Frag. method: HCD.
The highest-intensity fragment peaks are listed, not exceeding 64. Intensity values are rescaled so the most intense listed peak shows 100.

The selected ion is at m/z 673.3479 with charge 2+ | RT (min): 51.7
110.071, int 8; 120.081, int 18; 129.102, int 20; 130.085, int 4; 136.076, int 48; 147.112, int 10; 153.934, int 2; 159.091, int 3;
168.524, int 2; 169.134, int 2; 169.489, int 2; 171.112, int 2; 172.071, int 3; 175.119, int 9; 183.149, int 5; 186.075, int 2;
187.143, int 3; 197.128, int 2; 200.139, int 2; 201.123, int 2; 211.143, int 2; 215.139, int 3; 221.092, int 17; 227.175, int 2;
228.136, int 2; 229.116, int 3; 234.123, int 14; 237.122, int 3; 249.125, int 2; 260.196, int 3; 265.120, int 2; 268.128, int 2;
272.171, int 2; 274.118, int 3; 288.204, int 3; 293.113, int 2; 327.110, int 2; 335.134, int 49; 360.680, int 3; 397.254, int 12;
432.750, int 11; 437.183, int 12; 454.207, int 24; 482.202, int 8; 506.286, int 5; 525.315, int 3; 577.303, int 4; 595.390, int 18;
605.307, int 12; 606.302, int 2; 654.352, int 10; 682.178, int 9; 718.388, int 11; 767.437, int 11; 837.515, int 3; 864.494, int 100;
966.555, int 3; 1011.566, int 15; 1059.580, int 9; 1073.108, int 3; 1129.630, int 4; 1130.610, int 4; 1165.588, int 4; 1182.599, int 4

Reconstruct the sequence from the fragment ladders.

Converting the precursor at m/z 673.3479 (2+) to neutral mass gives 1344.681 Da.

Start at 19.018 (water plus a proton) and follow the y series from the C-terminus:
y1 147.112: +128.094 = K
y2 260.196: +113.084 = L/I
y3 397.254: +137.058 = H
y4 525.315: +128.061 = Q
y5 654.352: +129.037 = E
y6 767.437: +113.085 = L/I
y7 864.494: +97.057 = P
y8 1011.566: +147.072 = F
The last y ion falls 334.12 short of MH+, which corresponds to a gap, not read here

b ions, from the N-terminus, starting at a proton (1.007):
b2 221.092: +220.085 = perhaps G + Y (order unknown)
b3 335.134: +114.042 = N
b4 482.202: +147.068 = F

From these steps alone: [220.085]NFPLEQHLK. L = Leu or Ile.

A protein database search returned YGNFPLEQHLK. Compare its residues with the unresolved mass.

220.085 Da is YG, whose residues add up to 220.085.
Peptide mass: 1344.683 Da (calculated).

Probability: 99%
Marked peaks: 110.071 -> immonium H, 120.081 -> immonium F, 129.102 -> y1-H2O, 130.085 -> y1-NH3, 136.076 -> immonium Y, 147.112 -> y1, 172.071 -> int. GN, 183.149 -> int. PL-CO, 211.143 -> int. PL, 221.092 -> b2, 260.196 -> y2, 335.134 -> b3, 397.254 -> y3, 432.750 -> y7++, 454.207 -> a4, 482.202 -> b4, 506.286 -> y8++, 525.315 -> y4, 605.307 -> int. PLEQH, 654.352 -> y5, 718.388 -> int. PLEQHL, 767.437 -> y6, 864.494 -> y7, 1011.566 -> y8, 1165.588 -> y10-NH3